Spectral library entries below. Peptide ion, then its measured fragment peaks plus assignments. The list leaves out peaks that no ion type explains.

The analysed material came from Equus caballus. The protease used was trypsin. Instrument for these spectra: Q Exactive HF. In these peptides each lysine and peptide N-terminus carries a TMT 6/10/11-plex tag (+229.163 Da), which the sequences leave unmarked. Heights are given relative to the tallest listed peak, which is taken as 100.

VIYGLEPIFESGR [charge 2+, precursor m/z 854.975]
120.0809 16 "immonium F"
136.0756 10 "immonium Y"
158.0923 9 "y1-17"
175.1188 21 "y1"
183.1490 10 "int PI-28"
211.1439 8 "int PI"
230.1700 100 "tag ion"
232.1401 4 "y2"
277.1179 4 "int FE"
301.2433 35 "a1"
302.1454 5 "y3-17"
319.1721 18 "y3"
329.2382 55 "b1"
334.1757 4 "int IYG"
358.2120 4 "int PIF"
414.3272 6 "a2"
442.3222 28 "b2"
487.2539 5 "int EPIF"
595.2834 4 "y5"
605.3846 9 "b3"
662.4072 14 "b4"
747.4977 4 "a5"
775.4908 12 "b5"
788.3929 5 "y7-17"
805.4194 32 "y7"
904.5331 24 "b6"
934.4604 4 "y8"
1104.5670 15 "y10"
1267.6307 19 "y11"
1380.7161 19 "y12"
Probability correct: 99%

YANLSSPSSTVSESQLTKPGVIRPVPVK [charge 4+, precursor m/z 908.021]
157.0972 7 "int GV"
185.0920 14 "int SP"
230.1701 74 "tag ion"
254.1133 15 "int SSP-18"
272.1240 7 "int SSP"
365.2380 9 "a1"
376.2756 20 "y1"
393.2332 23 "b1"
464.2704 16 "b2"
572.3968 34 "y3"
578.3131 41 "b3"
645.9262 43 "y10^2+"
663.4019 8 "a4"
691.3972 38 "b4"
693.1130 24 "y15^3+"
760.4178 7 "b5-18"
765.1382 17 "y17^3+"
768.5178 19 "y5"
778.4291 47 "b5"
798.1597 9 "y18^3+"
824.5554 15 "y11^2+"
837.4662 10 "a6"
847.4509 26 "b6-18"
865.4613 100 "b6"
875.0789 40 "y12^2+"
903.5240 15 "prec-18^4+"
903.7741 29 "prec-17^4+"
904.0249 28 "prec-17^4+ isotope"
922.2160 27 "y22^3+"
931.6205 29 "y13^2+"
951.2274 7 "y23^3+"
954.5295 10 "b23^3+"
980.2376 11 "y24^3+"
995.6498 14 "y14^2+"
1039.1665 42 "y15^2+"
1049.5463 14 "b8"
1103.6884 20 "y16^2+"
1136.5768 11 "b9"
1138.6935 11 "y17-17^2+"
1147.2040 68 "y17^2+"
1170.1274 9 "b18^2+"
1196.7388 17 "y18^2+"
1219.6134 14 "b10-18"
1237.6266 16 "b10"
1290.8541 26 "y10"
1336.6973 8 "b11"
1382.8221 15 "y22^2+"
1426.3350 7 "y23^2+"
Probability correct: 99%

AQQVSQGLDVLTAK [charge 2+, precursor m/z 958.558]
230.1700 100 "tag ion"
257.1241 4 "int QQ"
273.2120 13 "a1"
301.2070 33 "b1"
376.2753 53 "y1"
401.2706 8 "a2"
429.2655 36 "b2"
447.3123 33 "y2"
529.3292 17 "a3"
548.3602 44 "y3"
557.3240 65 "b3"
628.3975 17 "a4"
656.3922 47 "b4"
661.4438 30 "y4"
715.4290 3 "a5"
725.4135 3 "b5-18"
743.4243 23 "b5"
760.5117 32 "y5"
843.4888 8 "a6"
853.4733 5 "b6-18"
871.4825 19 "b6"
875.5391 18 "y6"
928.5041 18 "b7"
949.5580 15 "prec-18^2+"
950.0521 22 "prec-17^2+"
988.6229 6 "y7"
1013.5931 5 "a8"
1041.5880 13 "b8"
1045.6447 24 "y8"
1139.5873 6 "b9-17"
1156.6128 44 "b9"
1173.7045 7 "y9"
1227.6919 3 "a10"
1255.6836 21 "b10"
1260.7356 34 "y10"
1359.8029 13 "y11"
1368.7689 15 "b11"
1451.8033 4 "b12-18"
1469.8192 7 "b12"
1487.8628 7 "y12"
1522.8470 3 "b13-18"
1540.8525 5 "b13"
1615.9159 6 "y13"
Probability correct: 99%

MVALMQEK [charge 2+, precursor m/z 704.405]
171.1123 2 "int VA"
230.1699 100 "tag ion"
260.1058 2 "int MQ"
284.1960 2 "int VAL"
333.2150 22 "a1"
361.2101 52 "b1"
376.2751 31 "y1"
432.2836 10 "a2"
460.2782 34 "b2"
487.3083 3 "y2-18"
503.3206 4 "a3"
505.3176 15 "y2"
531.3155 45 "b3"
616.3492 4 "y3-17"
616.4048 4 "a4"
633.3757 18 "y3"
644.3994 32 "b4"
695.4017 2 "prec-18^2+"
695.8954 2 "prec-17^2+"
747.4456 2 "a5"
764.4166 22 "y4"
775.4393 17 "b5"
877.5002 15 "y5"
903.4988 10 "b6"
948.5373 18 "y6"
1032.5403 6 "b7"
1047.6075 10 "y7"
Probability correct: 99%

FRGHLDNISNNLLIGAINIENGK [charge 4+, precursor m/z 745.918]
110.0716 6 "immonium H"
120.0809 5 "immonium F"
171.1126 6 "int IG"
200.1391 9 "int NI-28"
228.1341 11 "int NI"
230.1699 28 "tag ion"
242.1497 5 "int IGA"
341.2183 3 "int NLL"
376.2752 21 "y1"
433.2967 22 "y2"
478.2684 10 "b6^2+"
499.9296 13 "b11^3+"
530.3126 3 "y3-17"
535.2902 9 "b7^2+"
537.6240 7 "b12^3+"
547.3396 32 "y3"
591.8327 9 "b8^2+"
626.3428 4 "b9-18^2+"
635.3477 5 "b9^2+"
658.3716 6 "y4-18"
659.3526 5 "y4-17"
676.3818 39 "y4"
692.3697 20 "b10^2+"
740.3830 3 "b11-18^2+"
740.8792 10 "b11-17^2+"
749.3907 100 "b11^2+"
789.4661 11 "y5"
797.4207 6 "b12-17^2+"
805.9328 59 "b12^2+"
853.9626 5 "b13-17^2+"
862.4745 36 "b13^2+"
886.4830 4 "y6-17"
903.5086 17 "y6"
919.0170 5 "b14^2+"
947.5271 10 "b15^2+"
955.5300 6 "b6"
983.0455 6 "b16^2+"
1016.5950 3 "y7"
1127.6273 3 "y19^2+"
1144.6511 5 "y9"
Probability correct: 99%

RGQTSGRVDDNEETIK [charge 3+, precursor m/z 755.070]
230.1699 28 "tag ion"
376.2751 34 "y1"
386.2706 8 "b1"
478.2662 5 "b7-17^2+"
486.7798 9 "b7^2+"
489.3591 11 "y2"
585.3140 18 "b9-17^2+"
590.4066 16 "y3"
593.8274 44 "b9^2+"
642.3339 7 "b10-18^2+"
642.8277 27 "b10-17^2+"
651.3408 59 "b10^2+"
699.8500 3 "b11-17^2+"
708.3610 5 "b11^2+"
719.4487 14 "y4"
749.0670 27 "prec-18^3+"
749.3979 100 "prec-17^3+"
764.3711 4 "b12-17^2+"
772.8828 7 "b12^2+"
828.8914 5 "b13-17^2+"
837.4044 5 "b13^2+"
848.4920 5 "y5"
879.4182 5 "b14-17^2+"
930.4725 5 "y15-18^2+"
939.4715 14 "y15^2+"
945.5119 4 "y6-17"
962.5342 33 "y6"
1077.5615 14 "y7"
1169.6244 4 "b9-17"
1192.5913 3 "y8"
1284.6511 4 "b10-17"
1291.6556 3 "y9"
1301.6714 3 "b10"
Probability correct: 99%